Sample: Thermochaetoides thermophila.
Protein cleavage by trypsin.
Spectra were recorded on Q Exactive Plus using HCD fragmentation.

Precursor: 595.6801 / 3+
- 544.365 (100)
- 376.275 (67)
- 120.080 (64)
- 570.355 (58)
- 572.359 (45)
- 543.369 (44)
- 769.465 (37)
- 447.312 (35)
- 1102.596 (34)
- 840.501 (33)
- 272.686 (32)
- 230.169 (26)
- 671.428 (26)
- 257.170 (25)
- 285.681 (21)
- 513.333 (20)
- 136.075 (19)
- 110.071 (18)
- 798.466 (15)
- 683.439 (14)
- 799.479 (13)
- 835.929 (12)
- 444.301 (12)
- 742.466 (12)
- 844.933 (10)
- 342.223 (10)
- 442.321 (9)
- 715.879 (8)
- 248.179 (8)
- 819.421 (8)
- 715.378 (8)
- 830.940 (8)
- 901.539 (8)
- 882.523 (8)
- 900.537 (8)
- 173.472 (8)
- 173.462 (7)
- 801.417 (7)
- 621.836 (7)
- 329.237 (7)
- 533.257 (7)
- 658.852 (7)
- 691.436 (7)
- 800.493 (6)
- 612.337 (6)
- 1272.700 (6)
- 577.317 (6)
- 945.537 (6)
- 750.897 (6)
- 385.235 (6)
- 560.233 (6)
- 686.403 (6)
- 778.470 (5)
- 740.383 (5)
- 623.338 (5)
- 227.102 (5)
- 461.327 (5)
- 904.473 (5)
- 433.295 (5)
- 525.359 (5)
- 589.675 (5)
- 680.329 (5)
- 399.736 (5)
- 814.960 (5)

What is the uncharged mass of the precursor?
Result 1784.018 Da; calc: (m/z − 1.00728) × 3.

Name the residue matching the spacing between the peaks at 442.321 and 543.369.
The observed gap, 101.048, agrees with the residue mass of threonine (T), 101.048.

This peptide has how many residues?
Residue count: 12.

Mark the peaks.
m/z 110.071: immonium H
m/z 120.080: immonium F
m/z 227.102: int PE
m/z 230.169: cleaved tag
m/z 257.170: y2(2+)
m/z 285.681: y3(2+)
m/z 329.237: b1
m/z 342.223: y4(2+)
m/z 376.275: y1
m/z 399.736: y5(2+)
m/z 442.321: b2
m/z 513.333: y2
m/z 525.359: b3-H2O
m/z 543.369: b3
m/z 560.233: int PEAFD
m/z 570.355: y3
m/z 589.675: precursor-H2O(3+)
m/z 621.836: y9(2+)
m/z 683.439: y4
m/z 769.465: b5
m/z 798.466: y5
m/z 840.501: b6
m/z 945.537: y6
m/z 1102.596: b8
m/z 1272.700: b10

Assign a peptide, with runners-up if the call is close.
  [TMT6plex]-VLTPEAFDIGHK[TMT6plex]: 99%

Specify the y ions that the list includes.
y1, y2, y3, y4, y5, y6 and y9.